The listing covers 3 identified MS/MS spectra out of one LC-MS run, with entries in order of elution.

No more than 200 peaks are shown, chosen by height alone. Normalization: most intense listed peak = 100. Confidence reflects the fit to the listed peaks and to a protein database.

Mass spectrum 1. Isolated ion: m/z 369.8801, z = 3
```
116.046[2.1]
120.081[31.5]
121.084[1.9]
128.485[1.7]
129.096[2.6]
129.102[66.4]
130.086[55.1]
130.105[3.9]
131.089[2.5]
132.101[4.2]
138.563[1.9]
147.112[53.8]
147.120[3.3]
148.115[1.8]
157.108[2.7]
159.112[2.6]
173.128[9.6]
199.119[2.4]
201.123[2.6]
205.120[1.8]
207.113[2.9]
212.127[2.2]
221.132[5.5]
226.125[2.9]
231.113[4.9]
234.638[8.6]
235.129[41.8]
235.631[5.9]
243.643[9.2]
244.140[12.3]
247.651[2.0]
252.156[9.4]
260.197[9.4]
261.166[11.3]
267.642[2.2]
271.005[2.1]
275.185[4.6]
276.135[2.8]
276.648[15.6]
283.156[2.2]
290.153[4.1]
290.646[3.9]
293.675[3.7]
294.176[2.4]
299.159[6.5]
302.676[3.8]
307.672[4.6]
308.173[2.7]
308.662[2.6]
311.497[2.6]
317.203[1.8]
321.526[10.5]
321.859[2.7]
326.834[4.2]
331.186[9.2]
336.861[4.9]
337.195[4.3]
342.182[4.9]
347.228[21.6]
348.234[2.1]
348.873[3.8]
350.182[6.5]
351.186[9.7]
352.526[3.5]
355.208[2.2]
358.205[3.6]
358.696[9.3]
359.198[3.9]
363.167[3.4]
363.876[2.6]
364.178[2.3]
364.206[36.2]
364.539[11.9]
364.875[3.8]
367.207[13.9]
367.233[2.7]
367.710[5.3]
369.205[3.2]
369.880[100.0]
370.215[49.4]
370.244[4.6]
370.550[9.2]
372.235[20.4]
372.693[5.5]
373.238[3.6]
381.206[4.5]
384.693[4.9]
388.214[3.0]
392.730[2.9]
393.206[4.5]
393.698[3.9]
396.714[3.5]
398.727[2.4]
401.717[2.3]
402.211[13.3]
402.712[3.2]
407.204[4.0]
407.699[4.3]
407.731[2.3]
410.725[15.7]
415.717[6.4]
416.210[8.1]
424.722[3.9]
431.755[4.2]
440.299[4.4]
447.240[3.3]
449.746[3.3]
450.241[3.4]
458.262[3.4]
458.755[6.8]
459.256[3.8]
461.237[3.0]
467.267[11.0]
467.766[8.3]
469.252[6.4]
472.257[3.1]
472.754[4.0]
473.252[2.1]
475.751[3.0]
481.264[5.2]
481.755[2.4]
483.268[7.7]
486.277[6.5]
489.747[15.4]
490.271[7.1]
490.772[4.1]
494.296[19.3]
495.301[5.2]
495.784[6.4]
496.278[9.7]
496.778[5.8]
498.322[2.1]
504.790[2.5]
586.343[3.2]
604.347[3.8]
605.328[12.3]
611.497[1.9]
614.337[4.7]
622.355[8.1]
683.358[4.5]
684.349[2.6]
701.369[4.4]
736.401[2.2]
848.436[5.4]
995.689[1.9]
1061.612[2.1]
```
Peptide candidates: {"RSKNQFSLK": "99%"}
Bond coverage: 7 of 8; Observed mass: 1106.618 Da
Peak identities: 147.112 y1, 260.197 y2, 347.228 y3, 494.296 y4, 247.651 y4^2, 622.355 y5, 736.401 y6, 244.140 b2, 372.235 b3, 486.277 b4, 243.643 b4^2, 614.337 b5, 307.672 b5^2, 381.206 b6^2, 848.436 b7, 424.722 b7^2, 481.264 b8^2, 129.102 y1-H2O, 130.086 y1-NH3, 604.347 y5-H2O, 605.328 y5-NH3, 302.676 y5-H2O^2, 355.208 b3-NH3, 469.252 b4-NH3, 234.638 b4-H2O^2, 235.129 b4-NH3^2, 299.159 b5-NH3^2, 372.693 b6-NH3^2, 415.717 b7-H2O^2, 416.210 b7-NH3^2, 472.257 b8-H2O^2, 472.754 b8-NH3^2, 586.343 a5, 363.876 precursor-H2O^3, 364.206 precursor-NH3^3, 369.880 precursor^3, 173.128 int(SL-CO), 201.123 int(SL), 276.135 int(QF), 363.167 int(QFS), 120.081 F immonium, 121.084 F immonium iso1, 130.105 y1-H2O iso1, 131.089 y1-NH3 iso1, 148.115 y1 iso1, 235.631 b4-NH3^2 iso1, 308.173 b5^2 iso1, 348.234 y3 iso1, 364.539 precursor-NH3^3 iso1, 364.875 precursor-NH3^3 iso2, 370.215 precursor^3 iso1, 370.550 precursor^3 iso2, 373.238 b3 iso1, 473.252 b8-NH3^2 iso1, 495.301 y4 iso1

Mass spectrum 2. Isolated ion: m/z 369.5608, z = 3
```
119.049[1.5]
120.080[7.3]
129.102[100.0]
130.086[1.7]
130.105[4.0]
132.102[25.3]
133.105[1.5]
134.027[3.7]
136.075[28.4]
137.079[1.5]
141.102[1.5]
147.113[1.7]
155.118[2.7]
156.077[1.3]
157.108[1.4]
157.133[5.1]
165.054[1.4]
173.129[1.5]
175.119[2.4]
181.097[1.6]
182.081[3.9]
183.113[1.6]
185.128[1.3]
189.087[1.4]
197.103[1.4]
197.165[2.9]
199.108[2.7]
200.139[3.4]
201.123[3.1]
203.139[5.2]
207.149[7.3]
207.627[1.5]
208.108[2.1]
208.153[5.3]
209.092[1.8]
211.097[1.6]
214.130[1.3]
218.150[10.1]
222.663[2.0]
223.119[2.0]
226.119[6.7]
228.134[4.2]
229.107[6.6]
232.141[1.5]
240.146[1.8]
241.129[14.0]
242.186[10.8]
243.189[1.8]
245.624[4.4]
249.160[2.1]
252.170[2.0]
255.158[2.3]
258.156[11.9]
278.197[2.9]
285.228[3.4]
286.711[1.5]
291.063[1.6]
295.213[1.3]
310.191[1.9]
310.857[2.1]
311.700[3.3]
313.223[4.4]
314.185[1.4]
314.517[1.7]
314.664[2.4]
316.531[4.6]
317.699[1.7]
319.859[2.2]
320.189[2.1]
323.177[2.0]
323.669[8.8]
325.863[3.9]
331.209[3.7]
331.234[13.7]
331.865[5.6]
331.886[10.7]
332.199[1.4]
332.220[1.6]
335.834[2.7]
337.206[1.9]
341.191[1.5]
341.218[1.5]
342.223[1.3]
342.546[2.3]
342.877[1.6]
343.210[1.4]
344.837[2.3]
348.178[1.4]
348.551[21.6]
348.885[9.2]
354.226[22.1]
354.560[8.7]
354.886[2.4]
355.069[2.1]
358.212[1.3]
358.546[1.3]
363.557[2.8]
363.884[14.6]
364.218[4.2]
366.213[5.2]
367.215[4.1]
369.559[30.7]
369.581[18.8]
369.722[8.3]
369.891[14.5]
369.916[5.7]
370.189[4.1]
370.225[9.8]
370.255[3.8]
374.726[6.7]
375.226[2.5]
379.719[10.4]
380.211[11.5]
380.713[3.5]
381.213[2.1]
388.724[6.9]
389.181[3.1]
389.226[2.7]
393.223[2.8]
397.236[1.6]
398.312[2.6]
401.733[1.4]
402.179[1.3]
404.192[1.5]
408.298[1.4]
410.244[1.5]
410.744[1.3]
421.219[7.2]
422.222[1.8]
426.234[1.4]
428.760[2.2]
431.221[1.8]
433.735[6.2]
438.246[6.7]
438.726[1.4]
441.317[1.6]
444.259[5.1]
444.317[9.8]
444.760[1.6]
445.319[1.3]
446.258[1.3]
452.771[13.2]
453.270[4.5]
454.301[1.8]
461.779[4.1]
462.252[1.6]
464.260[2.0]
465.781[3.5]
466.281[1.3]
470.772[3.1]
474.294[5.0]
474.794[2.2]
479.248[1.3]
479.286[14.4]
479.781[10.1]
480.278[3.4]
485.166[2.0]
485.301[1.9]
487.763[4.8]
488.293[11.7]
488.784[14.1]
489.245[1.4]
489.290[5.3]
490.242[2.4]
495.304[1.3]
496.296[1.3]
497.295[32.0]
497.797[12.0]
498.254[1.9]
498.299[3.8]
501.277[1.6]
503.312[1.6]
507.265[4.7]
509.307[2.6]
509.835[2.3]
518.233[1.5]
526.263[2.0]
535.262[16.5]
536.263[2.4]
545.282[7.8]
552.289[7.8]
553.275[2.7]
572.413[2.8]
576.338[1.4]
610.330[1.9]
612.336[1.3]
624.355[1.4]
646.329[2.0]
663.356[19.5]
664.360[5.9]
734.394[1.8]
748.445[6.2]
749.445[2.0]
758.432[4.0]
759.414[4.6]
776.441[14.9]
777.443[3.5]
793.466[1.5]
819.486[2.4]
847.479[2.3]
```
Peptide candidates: {"TRYNKIKAI": "99%"}
Bond coverage: 8 of 8; Observed mass: 1105.661 Da
Peak identities: 132.102 y1, 203.139 y2, 331.234 y3, 444.317 y4, 222.663 y4^2, 572.413 y5, 286.711 y5^2, 503.312 y8^2, 258.156 b2, 421.219 b3, 535.262 b4, 663.356 b5, 776.441 b6, 388.724 b6^2, 452.771 b7^2, 488.293 b8^2, 185.128 y2-H2O, 313.223 y3-H2O, 278.197 y5-NH3^2, 240.146 b2-H2O, 241.129 b2-NH3, 404.192 b3-NH3, 518.233 b4-NH3, 646.329 b5-NH3, 323.177 b5-H2O^2, 323.669 b5-NH3^2, 758.432 b6-H2O, 759.414 b6-NH3, 379.719 b6-H2O^2, 380.211 b6-NH3^2, 444.259 b7-NH3^2, 479.286 b8-H2O^2, 479.781 b8-NH3^2, 393.223 a3, 507.265 a4, 748.445 a6, 363.557 precursor-H2O^3, 363.884 precursor-NH3^3, 369.559 precursor^3, 441.317 int(KIKA), 136.075 Y immonium, 133.105 y1 iso1, 137.079 Y immonium iso1, 364.218 precursor-NH3^3 iso1, 369.891 precursor^3 iso1, 370.225 precursor^3 iso2, 380.713 b6-NH3^2 iso1, 381.213 b6-NH3^2 iso2, 389.226 b6^2 iso1, 422.222 b3 iso1, 444.760 b7-NH3^2 iso1, 445.319 y4 iso1, 453.270 b7^2 iso1, 536.263 b4 iso1, 664.360 b5 iso1, 749.445 a6 iso1, 777.443 b6 iso1

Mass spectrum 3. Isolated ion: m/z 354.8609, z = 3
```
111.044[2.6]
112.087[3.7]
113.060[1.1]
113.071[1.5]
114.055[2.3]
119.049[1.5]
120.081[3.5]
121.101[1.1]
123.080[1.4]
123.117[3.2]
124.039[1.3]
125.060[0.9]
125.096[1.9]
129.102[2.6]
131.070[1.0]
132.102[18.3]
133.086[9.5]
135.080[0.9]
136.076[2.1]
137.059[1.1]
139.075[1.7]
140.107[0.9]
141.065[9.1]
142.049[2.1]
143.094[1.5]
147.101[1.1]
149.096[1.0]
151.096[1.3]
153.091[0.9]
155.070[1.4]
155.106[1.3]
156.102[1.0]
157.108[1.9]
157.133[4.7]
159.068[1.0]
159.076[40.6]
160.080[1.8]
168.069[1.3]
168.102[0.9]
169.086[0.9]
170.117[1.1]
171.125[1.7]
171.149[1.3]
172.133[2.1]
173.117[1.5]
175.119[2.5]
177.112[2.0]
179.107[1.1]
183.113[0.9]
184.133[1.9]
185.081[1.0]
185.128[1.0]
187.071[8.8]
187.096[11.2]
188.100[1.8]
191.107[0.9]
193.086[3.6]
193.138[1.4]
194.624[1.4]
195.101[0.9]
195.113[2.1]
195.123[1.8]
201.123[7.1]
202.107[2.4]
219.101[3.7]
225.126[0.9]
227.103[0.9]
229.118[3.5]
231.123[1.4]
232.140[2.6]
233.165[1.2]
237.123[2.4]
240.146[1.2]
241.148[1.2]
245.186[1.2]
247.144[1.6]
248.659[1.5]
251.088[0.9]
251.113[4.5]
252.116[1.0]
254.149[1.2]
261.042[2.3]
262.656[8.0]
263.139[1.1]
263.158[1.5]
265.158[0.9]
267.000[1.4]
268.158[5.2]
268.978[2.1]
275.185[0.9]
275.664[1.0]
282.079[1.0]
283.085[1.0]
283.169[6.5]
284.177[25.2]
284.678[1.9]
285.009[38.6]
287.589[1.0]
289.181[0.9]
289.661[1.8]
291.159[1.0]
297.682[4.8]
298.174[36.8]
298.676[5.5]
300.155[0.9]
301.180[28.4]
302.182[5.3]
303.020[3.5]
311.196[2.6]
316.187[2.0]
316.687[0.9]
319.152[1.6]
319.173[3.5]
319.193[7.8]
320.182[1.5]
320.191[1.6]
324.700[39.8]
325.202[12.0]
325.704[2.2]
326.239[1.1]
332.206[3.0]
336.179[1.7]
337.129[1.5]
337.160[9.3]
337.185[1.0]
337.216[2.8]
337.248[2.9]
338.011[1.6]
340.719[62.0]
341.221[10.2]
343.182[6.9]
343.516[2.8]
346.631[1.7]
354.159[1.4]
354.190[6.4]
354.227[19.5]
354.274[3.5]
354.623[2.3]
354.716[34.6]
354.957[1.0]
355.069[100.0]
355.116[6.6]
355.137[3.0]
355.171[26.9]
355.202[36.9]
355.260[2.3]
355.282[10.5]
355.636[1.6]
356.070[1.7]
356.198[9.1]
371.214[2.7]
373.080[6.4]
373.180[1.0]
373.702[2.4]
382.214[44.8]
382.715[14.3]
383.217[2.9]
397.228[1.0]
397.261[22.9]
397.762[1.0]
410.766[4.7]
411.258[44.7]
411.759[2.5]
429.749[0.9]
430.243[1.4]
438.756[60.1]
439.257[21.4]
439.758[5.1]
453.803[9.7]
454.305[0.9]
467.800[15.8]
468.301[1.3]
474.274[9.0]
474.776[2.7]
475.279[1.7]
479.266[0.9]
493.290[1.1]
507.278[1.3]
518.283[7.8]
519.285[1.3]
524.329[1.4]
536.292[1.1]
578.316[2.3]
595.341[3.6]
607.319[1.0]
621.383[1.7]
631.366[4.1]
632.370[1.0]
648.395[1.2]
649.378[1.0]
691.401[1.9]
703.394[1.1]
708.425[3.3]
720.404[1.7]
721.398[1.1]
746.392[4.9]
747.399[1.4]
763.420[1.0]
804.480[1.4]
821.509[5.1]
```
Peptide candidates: {"DALDLFRGR": "99%"}
Bond coverage: 8 of 8; Observed mass: 1061.561 Da
Peak identities: 175.119 y1, 232.140 y2, 194.624 y3^2, 268.158 y4^2, 648.395 y5, 324.700 y5^2, 763.420 y6, 382.214 y6^2, 438.756 y7^2, 474.274 y8^2, 187.071 b2, 300.155 b3, 157.108 y1-H2O, 371.214 y3-NH3, 518.283 y4-NH3, 631.366 y5-NH3, 316.187 y5-NH3^2, 746.392 y6-NH3, 373.702 y6-NH3^2, 429.749 y7-H2O^2, 430.243 y7-NH3^2, 159.076 a2, 112.087 R-NH3 immonium, 120.081 F immonium, 160.080 a2 iso1, 316.687 y5-NH3^2 iso1, 325.202 y5^2 iso1, 325.704 y5^2 iso2, 382.715 y6^2 iso1, 383.217 y6^2 iso2, 439.257 y7^2 iso1, 439.758 y7^2 iso2, 474.776 y8^2 iso1, 475.279 y8^2 iso2, 519.285 y4-NH3 iso1, 632.370 y5-NH3 iso1, 747.399 y6-NH3 iso1

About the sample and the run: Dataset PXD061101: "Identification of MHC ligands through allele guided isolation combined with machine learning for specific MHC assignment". The biological source of the sample is Homo sapiens. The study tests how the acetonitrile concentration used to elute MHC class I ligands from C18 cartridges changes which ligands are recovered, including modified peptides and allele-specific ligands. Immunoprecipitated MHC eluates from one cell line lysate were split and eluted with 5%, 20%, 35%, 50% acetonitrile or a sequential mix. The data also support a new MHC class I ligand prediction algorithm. W6/32 immunoprecipitation of MHC class I from CHAPS lysates, TFA elution, split onto C18 Sep-Pak with 5/20/35/50% ACN or sequential elution, C18 desalting; nanoLC (EASY-nLC 1200, C18-AQ, 44 min) on Orbitrap Exploris 480 / Q Exactive, DDA. Keep in mind that nobody digested this sample with a protease before measuring it. Ions fragmented via HCD.